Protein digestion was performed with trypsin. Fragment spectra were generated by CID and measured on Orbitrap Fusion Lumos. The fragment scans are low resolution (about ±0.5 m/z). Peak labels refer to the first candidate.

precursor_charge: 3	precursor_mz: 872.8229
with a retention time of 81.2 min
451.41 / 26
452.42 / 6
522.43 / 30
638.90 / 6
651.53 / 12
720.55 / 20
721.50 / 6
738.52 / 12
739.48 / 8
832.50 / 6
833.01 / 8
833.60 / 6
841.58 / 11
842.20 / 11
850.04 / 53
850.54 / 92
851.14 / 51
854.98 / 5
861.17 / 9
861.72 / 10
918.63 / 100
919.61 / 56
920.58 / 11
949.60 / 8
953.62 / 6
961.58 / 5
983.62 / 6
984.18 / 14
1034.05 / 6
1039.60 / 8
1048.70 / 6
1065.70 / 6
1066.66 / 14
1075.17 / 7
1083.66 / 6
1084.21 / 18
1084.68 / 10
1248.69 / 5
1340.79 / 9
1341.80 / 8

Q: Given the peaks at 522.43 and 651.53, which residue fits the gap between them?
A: For a gap of 129.10, the match is glutamate (E), with residue mass 129.04.

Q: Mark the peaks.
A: y1 451.41; y1 isotope 452.42; y2 522.43; y9²⁺ 638.90; y3 651.53; b4 720.55; y4 738.52; b13²⁺ 832.50; y13²⁺ 850.04; b6 918.63; b6 isotope 919.61; y6 953.62; b16²⁺ 983.62; y7-H2O 1048.70; y7 1066.66; b18²⁺ 1083.66; a8 1084.68; b10 1340.79; b10 isotope 1341.80

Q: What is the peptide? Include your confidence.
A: [+304.2071]-SLSQPTPPPMPILSQSEAK[+304.2071] - 99%

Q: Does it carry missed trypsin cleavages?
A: No missed sites.

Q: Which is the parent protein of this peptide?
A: Microtubule-actin cross-linking factor 1, isoforms 6/7 (MACF1, O94854), residues 3094 to 3112.

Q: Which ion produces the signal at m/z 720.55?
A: m/z 720.55 is assigned as b4, that is, the first 4 residues (SLSQ), charge 1+.